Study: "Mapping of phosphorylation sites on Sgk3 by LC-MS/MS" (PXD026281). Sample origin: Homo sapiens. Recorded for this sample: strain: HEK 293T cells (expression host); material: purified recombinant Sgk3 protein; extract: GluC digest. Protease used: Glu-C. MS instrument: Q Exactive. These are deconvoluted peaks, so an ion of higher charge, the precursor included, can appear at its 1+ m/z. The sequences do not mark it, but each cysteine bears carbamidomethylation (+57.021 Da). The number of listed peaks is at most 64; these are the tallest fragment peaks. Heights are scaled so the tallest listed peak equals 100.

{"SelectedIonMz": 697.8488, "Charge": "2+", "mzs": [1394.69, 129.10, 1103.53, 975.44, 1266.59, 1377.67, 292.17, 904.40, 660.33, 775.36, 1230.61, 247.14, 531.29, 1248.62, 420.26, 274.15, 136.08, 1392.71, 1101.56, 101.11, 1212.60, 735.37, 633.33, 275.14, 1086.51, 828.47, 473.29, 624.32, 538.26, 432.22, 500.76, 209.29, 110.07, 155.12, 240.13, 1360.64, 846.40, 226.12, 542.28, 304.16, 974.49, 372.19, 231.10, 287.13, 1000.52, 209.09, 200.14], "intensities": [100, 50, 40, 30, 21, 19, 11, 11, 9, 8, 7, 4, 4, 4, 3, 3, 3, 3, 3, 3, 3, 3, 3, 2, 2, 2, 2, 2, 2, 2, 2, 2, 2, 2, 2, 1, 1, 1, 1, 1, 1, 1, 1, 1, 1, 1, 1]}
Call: KYKAEDEVQRE 99%
PTMs: none
Formula: C59H95N17O22
Monoisotopic mass: 1393.6838 Da
Error: -0.5 ppm
Bonds covered: 10 of 10
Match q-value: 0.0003
Fragment annotation:
- parent, 1394.69
- y9, 1103.53
- y8, 975.44
- y10, 1266.59
- b2, 292.17
- y7, 904.40
- y5, 660.33
- y6, 775.36
- b10-NH3, 1230.61
- y4, 531.29
- b3, 420.26
- b2-H2O, 274.15
- imm Y, 136.08
- a1, 101.11
- b6, 735.37
- b2-NH3, 275.14
- y9-NH3, 1086.51
- b4-H2O, 473.29
- b10^2, 624.32
- y3, 432.22
- b7-H2O, 846.40
- y2, 304.16
- y2-NH3, 287.13
- int(KA), 200.14